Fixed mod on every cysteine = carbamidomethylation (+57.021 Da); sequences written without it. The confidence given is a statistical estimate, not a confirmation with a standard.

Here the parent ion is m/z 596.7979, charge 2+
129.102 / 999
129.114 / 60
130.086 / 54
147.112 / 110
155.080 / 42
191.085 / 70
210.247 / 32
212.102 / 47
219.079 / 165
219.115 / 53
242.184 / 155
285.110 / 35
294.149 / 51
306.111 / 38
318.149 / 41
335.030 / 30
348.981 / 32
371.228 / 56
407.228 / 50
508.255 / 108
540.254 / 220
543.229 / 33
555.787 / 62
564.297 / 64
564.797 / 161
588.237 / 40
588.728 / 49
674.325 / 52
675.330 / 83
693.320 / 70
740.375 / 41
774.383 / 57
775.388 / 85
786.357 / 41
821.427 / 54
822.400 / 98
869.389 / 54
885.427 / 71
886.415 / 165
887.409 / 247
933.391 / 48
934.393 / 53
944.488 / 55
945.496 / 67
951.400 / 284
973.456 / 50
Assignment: LKEEGNDLM(+15.99)K
Probability correct: 0.99
Theoretical neutral mass: 1191.5805 Da; Precursor error: +0.6 ppm; Bonds covered: 7 of 9; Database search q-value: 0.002; Neutral mass: 1191.581 Da; Order not fixed by the main ion series: G5-D7
Ion assignments:
ion	m/z
y1-H2O	129.102
y8	951.400
y8-CH4SO	887.409
y9²⁺	540.254
parent-CH4SO²⁺	564.797
b2	242.184
y1	147.112
y9-CH4SO²⁺	508.255
y6	693.320
b3	371.228
y1-NH3	130.086
y8-NH3	934.393
y2	294.149
y3	407.228
y8-H2O	933.391
b7	786.357

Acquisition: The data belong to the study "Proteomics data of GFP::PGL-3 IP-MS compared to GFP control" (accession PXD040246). This sample is of Caenorhabditis elegans origin. Sample details: material: embryos; treatment: heat stress (26 °C); extract: GFP-Trap immunoprecipitation. Digestion enzyme: trypsin. For these measurements the instrument was Orbitrap Exploris 480 and fragmentation was done by HCD.